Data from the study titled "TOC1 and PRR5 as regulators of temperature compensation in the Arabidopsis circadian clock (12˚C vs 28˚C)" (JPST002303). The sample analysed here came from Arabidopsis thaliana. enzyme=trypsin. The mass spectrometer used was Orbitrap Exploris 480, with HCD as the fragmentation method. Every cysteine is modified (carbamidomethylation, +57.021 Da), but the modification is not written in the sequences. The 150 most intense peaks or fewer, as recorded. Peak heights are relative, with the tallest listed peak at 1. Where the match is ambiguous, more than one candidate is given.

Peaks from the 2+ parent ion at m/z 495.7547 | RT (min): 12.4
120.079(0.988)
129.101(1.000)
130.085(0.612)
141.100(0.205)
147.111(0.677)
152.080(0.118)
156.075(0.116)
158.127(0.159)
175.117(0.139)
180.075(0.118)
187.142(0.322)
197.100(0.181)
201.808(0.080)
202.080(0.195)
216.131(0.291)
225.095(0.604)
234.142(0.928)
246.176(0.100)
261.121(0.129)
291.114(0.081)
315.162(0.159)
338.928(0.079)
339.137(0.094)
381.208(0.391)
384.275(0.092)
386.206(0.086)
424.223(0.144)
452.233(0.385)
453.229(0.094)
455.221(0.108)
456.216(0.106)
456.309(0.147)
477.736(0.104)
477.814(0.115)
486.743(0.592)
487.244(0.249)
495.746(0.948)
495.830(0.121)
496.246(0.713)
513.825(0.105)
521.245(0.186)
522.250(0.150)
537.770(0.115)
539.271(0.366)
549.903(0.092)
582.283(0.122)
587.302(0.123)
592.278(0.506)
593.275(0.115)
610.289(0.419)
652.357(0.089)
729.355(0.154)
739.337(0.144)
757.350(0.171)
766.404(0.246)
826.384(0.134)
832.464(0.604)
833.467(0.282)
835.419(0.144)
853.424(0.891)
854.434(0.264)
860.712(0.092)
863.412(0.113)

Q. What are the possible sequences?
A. HSNLSAFSK - 0.99

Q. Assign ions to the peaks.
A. 120.079 is Imm-F, 129.101 is y1-H2O, 130.085 is y1-NH3, 147.111 is y1, 197.100 is a2, 202.080 is int(SN), 216.131 is y2-H2O, 225.095 is b2, 234.142 is y2, 261.121 is b5-H2O++, 315.162 is int(SNL), 339.137 is b3, 381.208 is y3, 486.743 is p-H2O++, 487.244 is p-H2O++ isotope, 495.746 is p++, 496.246 is p++ isotope, 521.245 is b5-H2O, 539.271 is y5, 592.278 is b6-H2O, 610.289 is b6, 652.357 is y6, 729.355 is a7, 739.337 is b7-H2O, 757.350 is b7, 766.404 is y7, 826.384 is b8-H2O, 835.419 is y8-H2O, 853.424 is y8, 854.434 is y8 isotope